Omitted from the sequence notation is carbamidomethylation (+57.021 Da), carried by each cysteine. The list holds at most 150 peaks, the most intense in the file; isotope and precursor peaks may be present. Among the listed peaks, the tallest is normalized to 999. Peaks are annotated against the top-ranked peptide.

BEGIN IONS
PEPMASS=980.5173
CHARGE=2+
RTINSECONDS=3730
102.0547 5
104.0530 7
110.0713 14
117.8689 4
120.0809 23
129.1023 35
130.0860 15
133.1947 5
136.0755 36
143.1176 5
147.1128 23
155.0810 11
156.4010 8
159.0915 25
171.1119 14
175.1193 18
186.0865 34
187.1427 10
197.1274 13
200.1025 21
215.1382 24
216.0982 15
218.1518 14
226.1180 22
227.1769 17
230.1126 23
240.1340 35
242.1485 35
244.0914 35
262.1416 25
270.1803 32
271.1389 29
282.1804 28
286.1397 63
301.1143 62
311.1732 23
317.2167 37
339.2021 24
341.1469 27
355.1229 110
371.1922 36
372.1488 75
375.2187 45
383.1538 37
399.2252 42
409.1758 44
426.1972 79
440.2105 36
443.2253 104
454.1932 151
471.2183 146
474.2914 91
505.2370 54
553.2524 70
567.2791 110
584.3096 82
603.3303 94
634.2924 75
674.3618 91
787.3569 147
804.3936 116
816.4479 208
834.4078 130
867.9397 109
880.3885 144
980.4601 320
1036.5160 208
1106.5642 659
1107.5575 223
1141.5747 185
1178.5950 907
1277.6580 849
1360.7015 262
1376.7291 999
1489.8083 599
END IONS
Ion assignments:
- 1376.7291: y13
- 1178.5950: y11
- 1277.6580: y12
- 1489.8083: y14
- 1036.5160: y9
- 454.1932: b5-NH3
- 471.2183: b5
- 804.3936: y7-NH3
- 567.2791: b6-NH3
- 355.1229: b4-NH3
- 603.3303: y5
- 674.3618: y6
- 474.2914: y4
- 584.3096: b6
- 372.1488: b4
- 286.1397: int(EGV)
- 301.1143: int(NEG)
- 375.2187: y3
- 242.1485: int(VAA)
- 129.1023: y1-H2O
- 244.0914: int(NE)
- 186.0865: b2
- 270.1803: int(GVI)
- 262.1416: y2
- 120.0809: immonium F
- 147.1128: y1
- 216.0982: int(TN)
- 130.0860: y1-NH3
- 171.1119: int(VA)
- 143.1176: int(VA-CO)
- 102.0547: immonium E
Putative peptide: ANEGVIVVAATNFAEVLDK [99%]
Error: -5.7 ppm | Cleavages seen: 13 of 18 | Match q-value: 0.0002 | Protein: AAA+ ATPase domain-containing protein (PPAR00522_LOCUS11629, A0A7S0V2B2) | Position in protein: 397-415 | Observed mass: 1959.020 Da | Residues the ladder does not order: A1-N2, E3-G4, T11-F13

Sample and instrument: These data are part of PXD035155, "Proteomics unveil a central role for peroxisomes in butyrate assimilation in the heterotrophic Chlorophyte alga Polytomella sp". The biological source of the sample is Polytomella sp. SAG 198.80. Conditions of this sample: strain: SAG 198.80; material: cells; medium: HAP medium with acetate (1 gC/L); time: exponential growth phase. Proteins were cut into peptides with trypsin. Spectra were acquired on Q Exactive HF.